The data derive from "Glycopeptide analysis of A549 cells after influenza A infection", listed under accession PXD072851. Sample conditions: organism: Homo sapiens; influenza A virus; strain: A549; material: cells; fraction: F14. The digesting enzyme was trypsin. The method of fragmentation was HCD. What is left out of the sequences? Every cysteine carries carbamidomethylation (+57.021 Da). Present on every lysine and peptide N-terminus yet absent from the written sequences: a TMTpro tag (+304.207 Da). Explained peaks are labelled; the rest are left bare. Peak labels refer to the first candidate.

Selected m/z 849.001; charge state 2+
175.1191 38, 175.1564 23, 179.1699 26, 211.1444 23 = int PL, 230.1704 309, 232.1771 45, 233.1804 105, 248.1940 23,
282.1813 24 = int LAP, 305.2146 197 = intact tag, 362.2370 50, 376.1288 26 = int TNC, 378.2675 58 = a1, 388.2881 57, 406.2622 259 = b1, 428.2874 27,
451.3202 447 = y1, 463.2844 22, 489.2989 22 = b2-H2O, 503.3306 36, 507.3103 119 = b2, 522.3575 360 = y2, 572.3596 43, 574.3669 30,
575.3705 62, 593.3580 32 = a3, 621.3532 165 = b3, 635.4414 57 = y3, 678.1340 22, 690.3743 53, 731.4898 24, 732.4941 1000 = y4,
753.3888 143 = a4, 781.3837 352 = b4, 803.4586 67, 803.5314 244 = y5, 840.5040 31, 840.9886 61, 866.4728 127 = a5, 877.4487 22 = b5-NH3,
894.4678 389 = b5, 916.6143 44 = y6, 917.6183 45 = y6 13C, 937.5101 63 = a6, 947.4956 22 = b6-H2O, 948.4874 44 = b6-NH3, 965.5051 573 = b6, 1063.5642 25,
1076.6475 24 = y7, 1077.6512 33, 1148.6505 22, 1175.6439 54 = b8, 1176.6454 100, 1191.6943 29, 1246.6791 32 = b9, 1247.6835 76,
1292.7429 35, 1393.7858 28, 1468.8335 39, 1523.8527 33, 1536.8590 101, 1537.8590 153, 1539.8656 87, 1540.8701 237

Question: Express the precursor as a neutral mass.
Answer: Taking the proton mass 1.00728 off the m/z and then multiplying by 2 gives 1695.987 Da.

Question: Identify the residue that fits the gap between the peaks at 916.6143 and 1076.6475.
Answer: Delta = 160.0332; match: cysteine (C) with carbamidomethylation (residue mass 160.0306).

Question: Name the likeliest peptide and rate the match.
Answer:
1. TTNCLAPLAK (99%)

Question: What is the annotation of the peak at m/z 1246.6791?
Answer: You are looking at b9 at m/z 1246.6791, which corresponds to the first 9 residues (TTNCLAPLA), charge 1+.

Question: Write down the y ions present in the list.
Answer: y1, y2, y3, y4, y5, y6 and y7.

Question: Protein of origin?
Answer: Glyceraldehyde-3-phosphate dehydrogenase (GAPDH, P04406, Homo sapiens), residues 153 to 162; number of other genes with the same peptide: 1.

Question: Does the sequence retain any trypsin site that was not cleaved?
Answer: No missed cleavages.